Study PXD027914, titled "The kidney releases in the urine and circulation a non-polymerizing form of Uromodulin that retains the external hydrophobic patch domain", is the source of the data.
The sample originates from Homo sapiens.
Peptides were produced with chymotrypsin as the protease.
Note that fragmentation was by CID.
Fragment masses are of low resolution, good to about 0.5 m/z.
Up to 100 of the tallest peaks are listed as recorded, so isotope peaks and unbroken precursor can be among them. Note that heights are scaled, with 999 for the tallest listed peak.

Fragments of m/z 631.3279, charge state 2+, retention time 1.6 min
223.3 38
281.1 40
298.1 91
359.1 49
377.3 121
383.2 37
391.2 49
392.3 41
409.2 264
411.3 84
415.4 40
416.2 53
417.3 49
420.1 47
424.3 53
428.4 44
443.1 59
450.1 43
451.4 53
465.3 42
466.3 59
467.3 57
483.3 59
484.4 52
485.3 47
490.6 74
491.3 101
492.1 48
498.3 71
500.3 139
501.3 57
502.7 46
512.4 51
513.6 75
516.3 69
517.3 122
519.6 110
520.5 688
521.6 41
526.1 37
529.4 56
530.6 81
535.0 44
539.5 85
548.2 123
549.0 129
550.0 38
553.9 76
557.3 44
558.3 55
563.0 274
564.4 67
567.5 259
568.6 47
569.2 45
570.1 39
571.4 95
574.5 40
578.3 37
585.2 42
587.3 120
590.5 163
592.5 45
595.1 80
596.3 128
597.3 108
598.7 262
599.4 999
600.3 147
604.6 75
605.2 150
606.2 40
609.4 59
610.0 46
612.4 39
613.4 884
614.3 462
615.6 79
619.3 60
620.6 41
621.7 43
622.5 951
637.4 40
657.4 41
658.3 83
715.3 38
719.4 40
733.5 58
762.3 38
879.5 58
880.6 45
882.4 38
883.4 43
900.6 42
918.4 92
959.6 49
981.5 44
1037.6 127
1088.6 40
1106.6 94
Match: HSHKKDILM(ox)H (confidence 0.98)
PTMs: oxidation on M9; Calculated mass: 1260.6397 Da; Precursor mass error: +1.2 ppm; Bonds covered: 7 of 9; Neutral mass: 1260.641 Da; Cleavage: one end was not made by the enzyme
Ion assignments: y3+ (416.2), y8++ (519.6), y9++ (563.0), p-H2O++ (622.5), b6-H2O+ (715.3), b6+ (733.5), y7+ (900.6), b8+ (959.6), y8+ (1037.6), b9-H2O+ (1088.6), b9+ (1106.6)